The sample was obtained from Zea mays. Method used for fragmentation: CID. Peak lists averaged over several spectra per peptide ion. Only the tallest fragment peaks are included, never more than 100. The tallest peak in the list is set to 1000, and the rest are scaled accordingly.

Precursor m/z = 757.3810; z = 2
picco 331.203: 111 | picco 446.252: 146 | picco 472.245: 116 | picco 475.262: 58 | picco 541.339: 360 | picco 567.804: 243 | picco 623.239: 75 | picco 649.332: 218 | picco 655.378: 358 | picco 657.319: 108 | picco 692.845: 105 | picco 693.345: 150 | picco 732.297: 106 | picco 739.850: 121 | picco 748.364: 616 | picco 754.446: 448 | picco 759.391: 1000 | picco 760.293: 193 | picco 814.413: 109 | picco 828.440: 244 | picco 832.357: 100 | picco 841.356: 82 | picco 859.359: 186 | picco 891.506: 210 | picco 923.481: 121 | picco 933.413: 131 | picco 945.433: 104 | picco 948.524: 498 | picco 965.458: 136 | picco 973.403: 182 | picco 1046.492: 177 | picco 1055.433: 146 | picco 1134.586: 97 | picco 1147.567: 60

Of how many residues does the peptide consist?
Residues: 13.

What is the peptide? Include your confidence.
ESYWGHVNPIGVR - near certain

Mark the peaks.
y3 (331.203); y8^2+ (446.252); y5 (541.339); y10^2+ (567.804); b5 (623.239); y11^2+ (649.332); y6 (655.378); y12^2+ (692.845); y12^2+ isotope (693.345); a6 (732.297); precursor-H2O^2+ (748.364); y7 (754.446); b6 (760.293); b7-H2O (841.356); b7 (859.359); y8 (891.506); y9 (948.524); b8 (973.403); y10 (1134.586)

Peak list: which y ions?
y3, y5, y6, y7, y8, y9, y10, y11 and y12.

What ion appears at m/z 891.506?
For m/z 891.506, the assignment is y8: the last 8 residues (HVNPIGVR), charge 1+.

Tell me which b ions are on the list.
b5, b6, b7 and b8.